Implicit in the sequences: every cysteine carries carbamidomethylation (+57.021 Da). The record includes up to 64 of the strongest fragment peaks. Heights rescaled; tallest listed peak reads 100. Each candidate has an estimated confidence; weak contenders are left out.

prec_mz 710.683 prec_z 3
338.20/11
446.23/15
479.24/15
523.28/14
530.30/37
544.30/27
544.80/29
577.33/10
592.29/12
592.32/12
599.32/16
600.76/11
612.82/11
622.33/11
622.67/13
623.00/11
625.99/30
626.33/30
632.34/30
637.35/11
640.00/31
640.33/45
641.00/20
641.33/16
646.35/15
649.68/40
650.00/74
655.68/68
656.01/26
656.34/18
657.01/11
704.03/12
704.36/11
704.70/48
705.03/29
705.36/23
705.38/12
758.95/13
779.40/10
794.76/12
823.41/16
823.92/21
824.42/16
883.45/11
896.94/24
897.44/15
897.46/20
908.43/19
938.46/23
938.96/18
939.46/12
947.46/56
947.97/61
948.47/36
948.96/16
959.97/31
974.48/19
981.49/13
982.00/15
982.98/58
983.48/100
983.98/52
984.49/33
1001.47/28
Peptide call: KMADKDGDLIATKEEFTAF, probability 0.99
Modifications: none
Elemental formula: C94H148N22O32S
Share of listed intensity explained: 28%
Bond coverage: 9 of 18
Protein: Calumenin (CALU, O43852)
Residues: 161-179
Taxon: Homo sapiens
Order not fixed by the main ion series: M2-D4, K5-L9, A11-E14
Assigned peaks: 338.20 is y3; 446.23 is b4; 544.30 is b10 2+; 632.34 is b17 3+; 655.68 is b18 3+; 704.70 is precursor-H2O 3+; 758.95 is b14 2+; 823.41 is b15 2+; 896.94 is b16 2+; 947.46 is b17 2+; 974.48 is b9; 983.48 is b18 2+; 1001.47 is y18 2+

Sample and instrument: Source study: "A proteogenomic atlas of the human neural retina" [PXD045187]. Material from Homo sapiens was analysed. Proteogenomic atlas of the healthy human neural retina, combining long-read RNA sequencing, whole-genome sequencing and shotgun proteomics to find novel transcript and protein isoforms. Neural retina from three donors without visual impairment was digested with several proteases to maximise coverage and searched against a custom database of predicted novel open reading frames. The sample: material: neural retina; clinical group: healthy (no visual impairment). Digestion was done with chymotrypsin. Instrument | timsTOF Pro 2. Fragment m/z values are accurate only to about 0.5.